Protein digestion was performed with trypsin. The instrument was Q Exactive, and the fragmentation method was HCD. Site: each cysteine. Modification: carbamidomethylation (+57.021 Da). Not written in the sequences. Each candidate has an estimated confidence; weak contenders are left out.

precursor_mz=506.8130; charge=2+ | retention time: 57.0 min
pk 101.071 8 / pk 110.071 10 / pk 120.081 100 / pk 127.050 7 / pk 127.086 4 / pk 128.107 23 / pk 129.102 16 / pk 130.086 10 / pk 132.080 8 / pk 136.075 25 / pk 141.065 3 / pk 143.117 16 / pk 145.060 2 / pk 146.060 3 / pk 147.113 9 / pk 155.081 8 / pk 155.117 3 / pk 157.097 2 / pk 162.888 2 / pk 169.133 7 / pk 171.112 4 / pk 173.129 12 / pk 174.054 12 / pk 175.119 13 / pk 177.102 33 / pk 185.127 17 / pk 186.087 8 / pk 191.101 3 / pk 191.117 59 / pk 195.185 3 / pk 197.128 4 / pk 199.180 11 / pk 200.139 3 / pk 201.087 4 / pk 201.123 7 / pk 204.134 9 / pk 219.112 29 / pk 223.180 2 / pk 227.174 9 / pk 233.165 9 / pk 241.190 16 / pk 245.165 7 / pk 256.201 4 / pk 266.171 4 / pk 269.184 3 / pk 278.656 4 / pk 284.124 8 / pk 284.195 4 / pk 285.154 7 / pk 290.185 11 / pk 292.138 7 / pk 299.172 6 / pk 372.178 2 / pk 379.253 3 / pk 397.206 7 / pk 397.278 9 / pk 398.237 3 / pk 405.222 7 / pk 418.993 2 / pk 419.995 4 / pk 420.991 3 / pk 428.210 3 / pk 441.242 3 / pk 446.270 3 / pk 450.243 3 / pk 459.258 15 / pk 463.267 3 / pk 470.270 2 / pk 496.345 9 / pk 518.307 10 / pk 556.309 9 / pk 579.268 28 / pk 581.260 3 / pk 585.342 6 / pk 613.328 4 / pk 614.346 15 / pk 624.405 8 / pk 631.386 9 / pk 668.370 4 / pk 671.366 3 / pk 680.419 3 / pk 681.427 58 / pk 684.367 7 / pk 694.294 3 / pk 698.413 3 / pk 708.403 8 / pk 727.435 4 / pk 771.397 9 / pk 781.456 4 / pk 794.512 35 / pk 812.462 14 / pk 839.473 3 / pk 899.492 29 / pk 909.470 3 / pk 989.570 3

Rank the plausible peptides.
AFLGQVLVR(+10) (0.99)

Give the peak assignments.
101.07 → imm. Q
120.08 → imm. F
185.13 → y(1)
191.12 → a(2)
219.11 → b(2)
284.20 → y(2)
285.15 → int(GQV)
299.17 → int(LGQ)
397.28 → y(3)
398.24 → int(LGQV)
496.35 → y(4)
624.41 → y(5)
681.43 → y(6)
794.51 → y(7)